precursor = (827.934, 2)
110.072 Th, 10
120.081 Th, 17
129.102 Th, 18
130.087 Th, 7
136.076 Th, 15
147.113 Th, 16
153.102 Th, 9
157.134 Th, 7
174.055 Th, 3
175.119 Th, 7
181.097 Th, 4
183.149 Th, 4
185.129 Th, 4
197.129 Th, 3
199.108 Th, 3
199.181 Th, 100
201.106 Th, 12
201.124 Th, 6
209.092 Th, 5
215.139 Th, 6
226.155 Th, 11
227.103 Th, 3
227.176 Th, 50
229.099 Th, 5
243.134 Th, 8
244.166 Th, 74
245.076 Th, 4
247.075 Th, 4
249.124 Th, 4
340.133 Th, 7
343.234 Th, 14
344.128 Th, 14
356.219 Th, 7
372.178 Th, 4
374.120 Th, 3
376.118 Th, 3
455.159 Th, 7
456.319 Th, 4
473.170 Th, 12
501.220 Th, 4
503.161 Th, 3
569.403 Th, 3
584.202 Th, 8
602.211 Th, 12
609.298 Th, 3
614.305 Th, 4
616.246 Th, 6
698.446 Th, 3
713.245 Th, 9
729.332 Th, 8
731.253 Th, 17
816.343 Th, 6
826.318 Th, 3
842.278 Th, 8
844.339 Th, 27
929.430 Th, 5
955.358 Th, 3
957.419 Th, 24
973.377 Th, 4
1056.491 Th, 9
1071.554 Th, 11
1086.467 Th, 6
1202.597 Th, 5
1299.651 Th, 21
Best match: IIEPMDEEELLVPK (99%)
Mods: none
Elemental formula: C74H123N15O25S
Cleavages seen: 10 of 13
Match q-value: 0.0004
Observed mass: 1653.853 Da
Residues whose order the peaks leave open: D6-E8
Fragment assignments: 129.102 [y1-H2O]; 130.087 [y1-NH3]; 147.113 [y1]; 197.129 [int. VP]; 199.108 [int. EP-CO]; 199.181 [a2]; 201.106 [int. PM-CO]; 209.092 [int. EP-H2O]; 215.139 [int. IE-CO]; 226.155 [y2-H2O]; 227.103 [int. EP]; 227.176 [b2]; 229.099 [int. PM]; 243.134 [int. IE]; 244.166 [y2]; 245.076 [int. DE]; 247.075 [int. MD]; 343.234 [y3]; 344.128 [int. PMD]; 356.219 [b3]; 372.178 [int. EEL]; 374.120 [int. DEE]; 376.118 [int. MDE]; 456.319 [y4]; 473.170 [int. EPMD]; 501.220 [int. EEEL]; 503.161 [int. DEEE]; 569.403 [y5]; 602.211 [int. PMDEE]; 698.446 [y6]; 731.253 [int. PMDEEE]; 929.430 [a8]; 957.419 [b8]; 1071.554 [y9]; 1086.467 [b9]; 1202.597 [y10]; 1299.651 [y11]

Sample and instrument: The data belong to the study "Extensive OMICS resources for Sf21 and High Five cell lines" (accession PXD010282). Species in the dataset: Spodoptera frugiperda and Trichoplusia ni. Sample conditions: strain: Sf21; material: cells; extract: tryptic peptides, high pH reversed-phase prefractionated; method: MaxQuant Andromeda peak list, HCD FTMS. The proteins were cleaved with trypsin. Fragment peaks have been charge-reduced to 1+ wherever their charge could be determined.